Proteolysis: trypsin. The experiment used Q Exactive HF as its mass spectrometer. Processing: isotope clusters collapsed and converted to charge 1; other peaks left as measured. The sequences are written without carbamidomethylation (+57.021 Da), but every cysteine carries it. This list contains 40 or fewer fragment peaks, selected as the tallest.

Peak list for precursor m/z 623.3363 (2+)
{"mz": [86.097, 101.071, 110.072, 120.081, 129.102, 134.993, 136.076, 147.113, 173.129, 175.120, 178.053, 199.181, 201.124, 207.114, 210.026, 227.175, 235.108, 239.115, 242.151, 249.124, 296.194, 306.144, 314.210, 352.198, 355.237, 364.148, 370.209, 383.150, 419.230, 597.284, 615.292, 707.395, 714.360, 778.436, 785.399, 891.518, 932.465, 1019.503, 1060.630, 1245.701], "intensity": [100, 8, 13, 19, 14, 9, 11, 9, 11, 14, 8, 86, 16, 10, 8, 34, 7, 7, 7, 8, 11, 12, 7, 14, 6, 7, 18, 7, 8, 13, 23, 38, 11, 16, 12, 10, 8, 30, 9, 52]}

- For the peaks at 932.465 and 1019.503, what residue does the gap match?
  gap=87.038; residue=serine (S); residue mass=87.032

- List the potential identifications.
  IISFAVGGMHTL, 0.99

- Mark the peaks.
  m/z 370.21: y3 +HTL
m/z 615.29: y6 +GGM
m/z 714.36: y7 +V
m/z 785.40: y8 +A
m/z 932.47: y9 +F
m/z 1019.50: y10 +S
m/z 227.18: b2 +II
m/z 314.21: b3 +S
m/z 352.20: y3-H2O
m/z 597.28: y6-H2O
m/z 296.19: b3-H2O
m/z 199.18: a2
m/z 173.13: IS-CO internal
m/z 201.12: IS internal
m/z 207.11: SF-CO internal
m/z 235.11: SF internal
m/z 239.12: HT internal
m/z 306.14: SFA internal
m/z 383.15: GGMH internal
m/z 419.23: ISFA internal
m/z 86.10: Imm-L/I
m/z 110.07: Imm-H
m/z 120.08: Imm-F

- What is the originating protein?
  Guanine nucleotide exchange factor SRM1 (SRM1, P21827, Saccharomyces cerevisiae), residues 86 to 97.

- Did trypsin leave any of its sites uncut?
  Missed cleavages: none.